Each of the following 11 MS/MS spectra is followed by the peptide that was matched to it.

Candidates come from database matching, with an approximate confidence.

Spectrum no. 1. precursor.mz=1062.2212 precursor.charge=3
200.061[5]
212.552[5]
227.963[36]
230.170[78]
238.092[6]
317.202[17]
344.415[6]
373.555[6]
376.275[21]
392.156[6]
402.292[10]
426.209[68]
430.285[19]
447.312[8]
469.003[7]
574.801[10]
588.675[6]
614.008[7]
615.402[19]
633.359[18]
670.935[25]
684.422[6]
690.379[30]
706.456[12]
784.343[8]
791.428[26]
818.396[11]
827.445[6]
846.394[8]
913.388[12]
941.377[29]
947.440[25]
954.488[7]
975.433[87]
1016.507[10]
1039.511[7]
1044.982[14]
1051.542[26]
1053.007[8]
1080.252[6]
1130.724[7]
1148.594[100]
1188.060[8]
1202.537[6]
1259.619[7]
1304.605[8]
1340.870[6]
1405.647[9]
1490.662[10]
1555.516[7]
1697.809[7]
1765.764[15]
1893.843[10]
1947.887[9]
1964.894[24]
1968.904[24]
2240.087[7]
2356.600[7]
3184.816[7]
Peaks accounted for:
230.170 → whole tag
317.202 → b1
376.275 → y1
402.292 → a2
430.285 → b2
447.312 → y2
615.402 → y4
670.935 → y9++
706.456 → y10++
827.445 → b6
1130.724 → y7
1340.870 → y9
First choice: (+229.16)-SLPANDLDDEDDDEAPLASK(+229.16)PAAK(+229.16) (probable, 90%)

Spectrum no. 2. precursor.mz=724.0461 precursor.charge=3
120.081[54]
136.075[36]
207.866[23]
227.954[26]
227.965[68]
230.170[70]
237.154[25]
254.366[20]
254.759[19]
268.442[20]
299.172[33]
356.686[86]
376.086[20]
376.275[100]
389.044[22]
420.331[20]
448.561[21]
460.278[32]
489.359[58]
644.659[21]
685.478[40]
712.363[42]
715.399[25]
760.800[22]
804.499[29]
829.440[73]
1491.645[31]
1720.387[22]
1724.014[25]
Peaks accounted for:
120.081 → F immonium
136.075 → Y immonium
230.170 → whole tag
299.172 → b3++
356.686 → b4++
376.275 → y1
460.278 → b2
489.359 → y2
712.363 → b4
804.499 → y5
First choice: (+229.16)-MVHDYENFTSDLLK(+229.16) (probable, 90%)

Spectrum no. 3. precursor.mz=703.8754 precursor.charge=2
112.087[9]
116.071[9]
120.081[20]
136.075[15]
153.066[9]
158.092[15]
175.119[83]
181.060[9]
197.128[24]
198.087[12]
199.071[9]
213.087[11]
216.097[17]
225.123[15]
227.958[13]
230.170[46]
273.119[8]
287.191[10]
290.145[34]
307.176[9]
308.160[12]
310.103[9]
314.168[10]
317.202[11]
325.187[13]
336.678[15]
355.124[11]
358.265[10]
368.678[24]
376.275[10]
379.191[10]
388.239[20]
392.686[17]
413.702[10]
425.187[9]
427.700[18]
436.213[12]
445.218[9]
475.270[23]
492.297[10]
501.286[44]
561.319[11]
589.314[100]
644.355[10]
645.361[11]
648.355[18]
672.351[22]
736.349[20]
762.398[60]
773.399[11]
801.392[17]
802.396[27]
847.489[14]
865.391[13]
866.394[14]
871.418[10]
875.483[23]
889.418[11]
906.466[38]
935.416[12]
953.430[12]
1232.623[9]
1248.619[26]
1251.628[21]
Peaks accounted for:
112.087 → R-NH3 immonium
120.081 → F immonium
158.092 → y1-NH3
175.119 → y1
230.170 → whole tag
273.119 → y2-NH3
287.191 → b1
290.145 → y2
358.265 → a2
501.286 → b3
645.361 → y5
648.355 → b4
762.398 → b5
847.489 → a6
875.483 → b6
906.466 → y7
1232.623 → b9
First choice: (+229.16)-GVDFNLLEDR (secure, 99%)

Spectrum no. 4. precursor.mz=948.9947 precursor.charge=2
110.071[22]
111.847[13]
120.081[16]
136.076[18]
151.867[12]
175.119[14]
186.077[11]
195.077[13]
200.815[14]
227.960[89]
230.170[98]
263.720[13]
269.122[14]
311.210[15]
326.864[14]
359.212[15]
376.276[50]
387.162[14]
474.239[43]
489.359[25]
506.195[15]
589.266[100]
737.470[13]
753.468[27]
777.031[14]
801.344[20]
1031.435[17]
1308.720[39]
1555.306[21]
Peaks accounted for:
136.076 → Y immonium
230.170 → whole tag
359.212 → b1
376.276 → y1
474.239 → b2
489.359 → y2
589.266 → b3
753.468 → y4
801.344 → b5
1031.435 → b7
1308.720 → y9
First choice: (+229.16)-EDDPDTELTYLK(+229.16) (secure, 99%)

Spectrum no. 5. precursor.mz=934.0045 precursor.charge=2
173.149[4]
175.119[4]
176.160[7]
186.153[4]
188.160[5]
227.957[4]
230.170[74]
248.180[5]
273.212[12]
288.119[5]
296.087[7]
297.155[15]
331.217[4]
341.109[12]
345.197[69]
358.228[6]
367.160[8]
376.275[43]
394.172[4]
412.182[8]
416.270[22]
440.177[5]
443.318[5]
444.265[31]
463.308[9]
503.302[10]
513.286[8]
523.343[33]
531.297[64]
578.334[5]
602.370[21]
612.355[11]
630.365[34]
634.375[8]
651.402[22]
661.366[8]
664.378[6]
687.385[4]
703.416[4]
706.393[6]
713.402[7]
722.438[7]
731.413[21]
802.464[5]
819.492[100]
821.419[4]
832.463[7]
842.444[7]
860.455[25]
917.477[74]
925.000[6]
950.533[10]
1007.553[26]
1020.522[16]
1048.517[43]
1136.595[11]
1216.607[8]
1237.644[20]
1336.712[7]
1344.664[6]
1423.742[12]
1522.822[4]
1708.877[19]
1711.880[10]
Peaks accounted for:
230.170 → whole tag
288.119 → internal TEG
297.155 → internal PAQ
345.197 → b1
376.275 → y1
416.270 → a2
444.265 → b2
503.302 → a3
513.286 → b3-H2O
523.343 → y2
531.297 → b3
602.370 → a4
612.355 → b4-H2O
630.365 → b4
634.375 → y3-NH3
651.402 → y3
703.416 → a5
713.402 → b5-H2O
722.438 → y4
731.413 → b5
802.464 → y5-NH3
819.492 → y5
832.463 → a6
842.444 → b6-H2O
860.455 → b6
917.477 → b7
925.000 → prec-H2O++
950.533 → y6
1007.553 → y7
1020.522 → a8
1048.517 → b8
1136.595 → y8
1216.607 → b10
1237.644 → y9
1336.712 → y10
1344.664 → b11
1423.742 → y11
1522.822 → y12
First choice: (+229.16)-DVSVTEGMPAQFK(+229.16) (secure, 99%)

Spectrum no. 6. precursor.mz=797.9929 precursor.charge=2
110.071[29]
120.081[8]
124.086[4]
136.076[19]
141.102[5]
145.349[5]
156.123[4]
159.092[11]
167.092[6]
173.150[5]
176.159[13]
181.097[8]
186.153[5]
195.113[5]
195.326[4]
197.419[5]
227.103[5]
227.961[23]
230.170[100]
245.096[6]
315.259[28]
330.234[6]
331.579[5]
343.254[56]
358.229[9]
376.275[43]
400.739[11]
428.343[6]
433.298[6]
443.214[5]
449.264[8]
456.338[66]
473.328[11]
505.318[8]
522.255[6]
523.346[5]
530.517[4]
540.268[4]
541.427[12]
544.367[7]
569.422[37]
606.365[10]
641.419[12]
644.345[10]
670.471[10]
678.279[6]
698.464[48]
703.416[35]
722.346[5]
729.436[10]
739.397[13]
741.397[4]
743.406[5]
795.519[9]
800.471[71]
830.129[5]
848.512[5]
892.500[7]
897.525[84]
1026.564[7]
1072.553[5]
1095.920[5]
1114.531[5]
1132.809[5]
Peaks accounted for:
195.113 → internal PP
227.103 → internal EP
230.170 → whole tag
315.259 → a1
343.254 → b1
376.275 → y1
400.739 → y5++
428.343 → a2
449.264 → y6++
456.338 → b2
505.318 → y2
522.255 → internal PPPTE
541.427 → a3
569.422 → b3
606.365 → y3
670.471 → a4
698.464 → b4
703.416 → y4
795.519 → b5
800.471 → y5
897.525 → y6
1026.564 → y7
First choice: (+229.16)-ILLEPPPTEK(+229.16) (secure, 99%)

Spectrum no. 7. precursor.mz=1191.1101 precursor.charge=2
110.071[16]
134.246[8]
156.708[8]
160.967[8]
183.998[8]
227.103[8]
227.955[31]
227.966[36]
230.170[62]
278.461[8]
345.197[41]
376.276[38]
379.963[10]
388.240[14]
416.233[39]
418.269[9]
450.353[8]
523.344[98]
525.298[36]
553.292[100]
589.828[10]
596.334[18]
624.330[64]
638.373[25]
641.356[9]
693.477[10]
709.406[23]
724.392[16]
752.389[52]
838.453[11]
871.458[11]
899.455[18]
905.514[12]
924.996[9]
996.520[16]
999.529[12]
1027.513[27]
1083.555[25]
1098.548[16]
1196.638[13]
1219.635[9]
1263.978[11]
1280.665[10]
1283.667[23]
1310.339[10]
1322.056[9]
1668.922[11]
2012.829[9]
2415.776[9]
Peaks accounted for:
110.071 → H immonium
230.170 → whole tag
345.197 → b1
376.276 → y1
388.240 → a2
416.233 → b2
523.344 → y2
525.298 → a3
553.292 → b3
596.334 → a4
624.330 → b4
638.373 → y3
709.406 → y4
724.392 → a5
752.389 → b5
838.453 → y5
871.458 → a6
899.455 → b6
996.520 → y7
1027.513 → b7
1083.555 → y8
1098.548 → b8
1196.638 → y9
1280.665 → b10-H2O
1283.667 → y10
First choice: (+229.16)-DAHAQFQASLSSAEADFK(+229.16) (secure, 99%)

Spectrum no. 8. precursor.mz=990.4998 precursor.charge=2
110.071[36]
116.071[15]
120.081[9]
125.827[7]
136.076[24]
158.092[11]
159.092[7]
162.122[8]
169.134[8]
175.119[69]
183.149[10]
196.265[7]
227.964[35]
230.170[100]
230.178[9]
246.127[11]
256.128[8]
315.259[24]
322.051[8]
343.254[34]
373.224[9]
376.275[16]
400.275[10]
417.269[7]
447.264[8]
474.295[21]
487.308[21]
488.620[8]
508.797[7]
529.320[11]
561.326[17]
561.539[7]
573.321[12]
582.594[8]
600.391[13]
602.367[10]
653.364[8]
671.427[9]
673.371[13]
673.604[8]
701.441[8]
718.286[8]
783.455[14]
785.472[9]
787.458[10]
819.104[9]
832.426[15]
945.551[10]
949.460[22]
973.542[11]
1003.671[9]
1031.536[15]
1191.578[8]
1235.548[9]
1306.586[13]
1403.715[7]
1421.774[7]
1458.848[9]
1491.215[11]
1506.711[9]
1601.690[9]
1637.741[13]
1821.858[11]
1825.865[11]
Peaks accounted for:
158.092 → y1-NH3
175.119 → y1
230.170 → whole tag
315.259 → a1
343.254 → b1
474.295 → b2
561.326 → b3
949.460 → y7
1031.536 → b8
1191.578 → b9
1235.548 → y10
1306.586 → y11
1506.711 → y13
1637.741 → y14
First choice: (+229.16)-LMSLAGNDC(+57.02)LC(+57.02)IIDR (secure, 99%)

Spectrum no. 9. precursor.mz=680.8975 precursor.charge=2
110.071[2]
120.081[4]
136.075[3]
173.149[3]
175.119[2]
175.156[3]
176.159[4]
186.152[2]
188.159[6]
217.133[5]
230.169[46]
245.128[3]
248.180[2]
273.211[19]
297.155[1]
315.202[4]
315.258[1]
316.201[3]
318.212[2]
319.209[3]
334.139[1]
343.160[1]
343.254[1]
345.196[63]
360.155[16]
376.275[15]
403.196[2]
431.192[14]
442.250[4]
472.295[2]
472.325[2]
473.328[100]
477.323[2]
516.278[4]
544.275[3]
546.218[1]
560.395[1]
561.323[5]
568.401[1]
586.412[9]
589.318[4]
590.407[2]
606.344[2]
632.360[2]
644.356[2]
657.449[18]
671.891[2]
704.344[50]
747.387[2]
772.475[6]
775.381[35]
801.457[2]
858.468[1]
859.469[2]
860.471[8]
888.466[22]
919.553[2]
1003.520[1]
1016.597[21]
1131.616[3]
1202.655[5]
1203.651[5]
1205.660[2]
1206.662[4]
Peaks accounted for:
120.081 → F immonium
217.133 → internal PF-CO
230.169 → whole tag
245.128 → internal PF
334.139 → internal FDA
345.196 → b1
360.155 → internal PFD
376.275 → y1
431.192 → internal PFDA
442.250 → b2
473.328 → y2
544.275 → internal PFDAL
561.323 → a3
568.401 → y3-H2O
586.412 → y3
589.318 → b3
657.449 → y4
671.891 → prec-H2O++
704.344 → b4
747.387 → a5
772.475 → y5
775.381 → b5
860.471 → a6
888.466 → b6
1016.597 → y7
First choice: (+229.16)-DPFDALPK(+229.16) (secure, 99%)

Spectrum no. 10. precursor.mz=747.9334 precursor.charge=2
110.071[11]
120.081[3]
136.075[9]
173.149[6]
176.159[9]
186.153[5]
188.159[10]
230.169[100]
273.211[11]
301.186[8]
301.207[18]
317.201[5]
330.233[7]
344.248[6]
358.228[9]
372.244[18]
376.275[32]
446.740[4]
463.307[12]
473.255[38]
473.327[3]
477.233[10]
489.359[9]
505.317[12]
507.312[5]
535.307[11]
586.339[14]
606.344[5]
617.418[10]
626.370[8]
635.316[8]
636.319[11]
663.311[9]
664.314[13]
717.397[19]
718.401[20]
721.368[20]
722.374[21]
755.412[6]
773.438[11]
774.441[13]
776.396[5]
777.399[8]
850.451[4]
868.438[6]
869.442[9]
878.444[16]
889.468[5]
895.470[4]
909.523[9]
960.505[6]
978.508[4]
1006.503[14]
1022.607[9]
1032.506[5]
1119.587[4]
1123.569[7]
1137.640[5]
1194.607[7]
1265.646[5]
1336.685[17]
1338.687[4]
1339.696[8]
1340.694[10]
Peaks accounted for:
136.075 → Y immonium
230.169 → whole tag
330.233 → a1
358.228 → b1
376.275 → y1
473.255 → b2
489.359 → y2
586.339 → b3
617.418 → y3
850.451 → a5
878.444 → b5
909.523 → y5
978.508 → a6
1006.503 → b6
1022.607 → y6
1119.587 → b7
1137.640 → y7
First choice: (+229.16)-QDLYEQLK(+229.16) (secure, 99%)

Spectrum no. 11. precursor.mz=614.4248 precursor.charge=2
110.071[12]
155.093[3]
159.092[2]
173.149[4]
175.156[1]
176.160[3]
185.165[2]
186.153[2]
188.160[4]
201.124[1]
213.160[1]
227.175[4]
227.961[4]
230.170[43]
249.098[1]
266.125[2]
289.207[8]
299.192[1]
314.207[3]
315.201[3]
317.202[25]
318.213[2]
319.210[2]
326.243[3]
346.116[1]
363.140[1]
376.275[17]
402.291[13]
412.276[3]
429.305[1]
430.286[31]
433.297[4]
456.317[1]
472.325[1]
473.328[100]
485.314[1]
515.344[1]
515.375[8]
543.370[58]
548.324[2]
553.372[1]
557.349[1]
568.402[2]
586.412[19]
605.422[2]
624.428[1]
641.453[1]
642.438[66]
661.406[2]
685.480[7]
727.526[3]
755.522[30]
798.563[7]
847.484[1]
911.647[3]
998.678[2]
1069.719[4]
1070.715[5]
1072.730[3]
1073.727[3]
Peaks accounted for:
185.165 → internal LV-CO
213.160 → internal LV
227.175 → internal LL
230.170 → whole tag
289.207 → a1
317.202 → b1
326.243 → internal LLV
376.275 → y1
402.291 → a2
412.276 → b2-H2O
430.286 → b2
473.328 → y2
515.375 → a3
543.370 → b3
568.402 → y3-H2O
586.412 → y3
605.422 → prec-H2O++
624.428 → b4-H2O
642.438 → b4
685.480 → y4
727.526 → a5
755.522 → b5
798.563 → y5
911.647 → y6
First choice: (+229.16)-SLLVIPK(+229.16) (secure, 99%)

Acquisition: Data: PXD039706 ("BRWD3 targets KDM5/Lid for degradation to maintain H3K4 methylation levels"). The analysed material came from Drosophila melanogaster. Experimental condition: material: embryos; time: 18-24 h after egg laying; extract: anti-HA immunoprecipitation; mixed conditions: BRWD3-HA IP and Oregon-R control IP, 3 replicates each. The enzyme used for digestion was trypsin. Instrument used: Orbitrap Fusion. Fragmentation used: HCD.